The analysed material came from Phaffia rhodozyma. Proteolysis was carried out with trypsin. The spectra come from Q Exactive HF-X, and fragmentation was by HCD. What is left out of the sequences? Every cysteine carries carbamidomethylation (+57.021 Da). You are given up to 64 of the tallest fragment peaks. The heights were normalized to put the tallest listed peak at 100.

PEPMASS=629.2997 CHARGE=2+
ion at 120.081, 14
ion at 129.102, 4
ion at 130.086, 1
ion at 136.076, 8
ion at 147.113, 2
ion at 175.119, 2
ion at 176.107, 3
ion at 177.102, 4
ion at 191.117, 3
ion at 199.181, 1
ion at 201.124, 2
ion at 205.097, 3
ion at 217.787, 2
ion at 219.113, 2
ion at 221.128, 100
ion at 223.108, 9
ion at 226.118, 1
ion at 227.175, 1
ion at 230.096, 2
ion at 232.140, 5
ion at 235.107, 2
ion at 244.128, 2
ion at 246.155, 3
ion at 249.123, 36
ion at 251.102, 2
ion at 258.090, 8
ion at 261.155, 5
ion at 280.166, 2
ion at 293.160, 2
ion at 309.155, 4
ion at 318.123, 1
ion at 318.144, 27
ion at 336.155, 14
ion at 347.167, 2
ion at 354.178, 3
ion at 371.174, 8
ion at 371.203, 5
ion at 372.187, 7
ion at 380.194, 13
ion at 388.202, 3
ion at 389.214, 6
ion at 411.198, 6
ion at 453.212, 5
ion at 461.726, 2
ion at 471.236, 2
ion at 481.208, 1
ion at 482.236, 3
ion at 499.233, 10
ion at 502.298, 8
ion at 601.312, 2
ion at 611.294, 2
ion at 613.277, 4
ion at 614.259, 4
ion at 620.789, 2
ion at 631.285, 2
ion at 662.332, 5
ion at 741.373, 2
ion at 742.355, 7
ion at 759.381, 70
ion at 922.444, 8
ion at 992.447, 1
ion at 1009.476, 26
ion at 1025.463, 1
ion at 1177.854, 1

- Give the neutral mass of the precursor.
  Subtract 1.00728 from the m/z and multiply the result by 2: 1256.585 Da.

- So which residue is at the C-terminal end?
  That is lysine (K).

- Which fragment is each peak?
  147.113 -> y1 +K | 261.155 -> y2 +N | 389.214 -> y3 +Q | 502.298 -> y4 +L | 662.332 -> y5 +C | 759.381 -> y6 +P | 380.194 -> y6²⁺ | 922.444 -> y7 +Y | 461.726 -> y7²⁺ | 1009.476 -> y8 +S | 249.123 -> b2 +TF | 336.155 -> b3 +S | 129.102 -> y1-H2O | 130.086 -> y1-NH3 | 244.128 -> y2-NH3 | 371.203 -> y3-H2O | 372.187 -> y3-NH3 | 742.355 -> y6-NH3 | 453.212 -> y7-NH3²⁺ | 992.447 -> y8-NH3 | 318.144 -> b3-H2O | 481.208 -> b4-H2O | 221.128 -> a2 | 620.789 -> prec-NH3²⁺ | 223.108 -> internal-SY-CO | 230.096 -> internal-PC-CO | 235.107 -> internal-FS | 251.102 -> internal-SY | 258.090 -> internal-PC | 371.174 -> internal-PCL | 499.233 -> internal-PCLQ | 613.277 -> internal-PCLQN | 120.081 -> immonium F | 136.076 -> immonium Y

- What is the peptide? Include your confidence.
    TFSYPCLQNK, 0.99